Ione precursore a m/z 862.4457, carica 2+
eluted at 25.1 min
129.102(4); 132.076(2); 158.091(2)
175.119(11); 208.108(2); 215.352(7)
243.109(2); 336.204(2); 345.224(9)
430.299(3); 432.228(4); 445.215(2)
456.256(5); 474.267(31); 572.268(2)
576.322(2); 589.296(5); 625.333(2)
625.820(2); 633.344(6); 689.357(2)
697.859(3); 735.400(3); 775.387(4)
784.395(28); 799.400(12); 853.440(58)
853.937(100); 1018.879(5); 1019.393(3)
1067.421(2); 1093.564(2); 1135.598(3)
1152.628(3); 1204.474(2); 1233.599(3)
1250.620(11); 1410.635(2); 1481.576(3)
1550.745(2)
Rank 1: LSEENRHLRDEGLR
Match confidence: near certain, 99%
Mods: none | Matched intensity: 73% | Backbone bonds with an ion: 7 of 13 | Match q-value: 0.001 | Organism: Mus musculus | Order not shown by the fragments: L1-E3, R6-R9, G12-L13
What each peak is: 158.09 y1-NH3; 175.12 y1; 345.22 y3; 456.26 y4-H2O; 474.27 y4; 572.27 y5-NH3; 576.32 y9^2; 589.30 y5; 625.82 b10^2; 633.34 y10^2; 689.36 y11-NH3^2; 697.86 y11^2; 775.39 b13^2; 853.44 parent-H2O^2; 853.94 parent-NH3^2; 1135.60 b9; 1233.60 b10-NH3; 1250.62 b10

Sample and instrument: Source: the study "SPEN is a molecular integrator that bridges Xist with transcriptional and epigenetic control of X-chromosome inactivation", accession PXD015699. Species: Mus musculus. Experimental condition: material: nuclear extract; extract: GFP-trap immunoprecipitate. Digest: trypsin. The instrument was Q Exactive HF-X, and the fragmentation method was HCD.